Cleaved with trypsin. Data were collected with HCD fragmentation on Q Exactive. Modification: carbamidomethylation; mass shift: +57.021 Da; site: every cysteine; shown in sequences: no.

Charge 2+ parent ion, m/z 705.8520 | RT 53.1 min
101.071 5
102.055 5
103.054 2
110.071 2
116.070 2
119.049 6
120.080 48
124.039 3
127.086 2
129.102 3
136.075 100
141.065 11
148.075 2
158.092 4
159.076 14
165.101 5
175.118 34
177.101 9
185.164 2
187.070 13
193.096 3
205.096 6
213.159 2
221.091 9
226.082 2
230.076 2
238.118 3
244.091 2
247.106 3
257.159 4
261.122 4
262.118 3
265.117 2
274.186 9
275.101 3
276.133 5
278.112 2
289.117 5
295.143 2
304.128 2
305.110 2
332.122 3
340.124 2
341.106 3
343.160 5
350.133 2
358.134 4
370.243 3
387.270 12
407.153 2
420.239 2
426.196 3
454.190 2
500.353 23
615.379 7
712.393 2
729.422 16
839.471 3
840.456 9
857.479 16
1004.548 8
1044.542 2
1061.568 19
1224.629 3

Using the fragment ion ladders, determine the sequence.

Charge 2+ and m/z 705.8520 put the neutral mass of the precursor at 1409.689 Da.

We read the y series from the C-terminus, starting from water plus a proton (19.018):
y1 175.118: +156.100 = R
y2 274.186: +99.068 = V
y3 387.270: +113.084 = L/I
y4 500.353: +113.083 = L/I
y5 615.379: +115.026 = D
y6 729.422: +114.043 = N
y7 857.479: +128.057 = Q
y8 1004.548: +147.069 = F
y9 1061.568: +57.020 = G
y10 1224.629: +163.061 = Y
End of the y ladder to MH+: 186.07 = possibly W, or A + D, or E + G

The b-ion series, read from the N-terminus, with a start of 1.007 (one proton):
b? 187.070: +186.063 = possibly W, or A + D, or E + G
b? 350.133: +163.063 = Y
b? 407.153: +57.020 = G

Result: <186.063>YGFQNDLLVR, incomplete where a mass is shown. Read L as L or I.

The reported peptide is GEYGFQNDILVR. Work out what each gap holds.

- GE: calculated 186.064, observed 186.063
Its calculated mass is 1409.694 Da, and the precursor gives 1409.689.

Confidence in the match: very high
Explained peaks:
175.118 y1
274.186 y2
387.270 y3
500.353 y4
615.379 y5
729.422 y6
857.479 y7
1004.548 y8
1061.568 y9
1224.629 y10
187.070 b2
350.133 b3
407.153 b4
158.092 y1-17
257.159 y2-17
370.243 y3-17
712.393 y6-17
839.471 y7-18
840.456 y7-17
420.239 y7-18^2+
1044.542 y9-17
332.122 b3-18
159.076 a2
177.101 internal GF-28
185.164 internal LV-28
193.096 internal YG-28
205.096 internal GF
213.159 internal LV
221.091 internal YG
230.076 internal ND
276.133 internal FQ
343.160 internal NDI
358.134 internal QND
101.071 immonium Q
102.055 immonium E
120.080 immonium F
136.075 immonium Y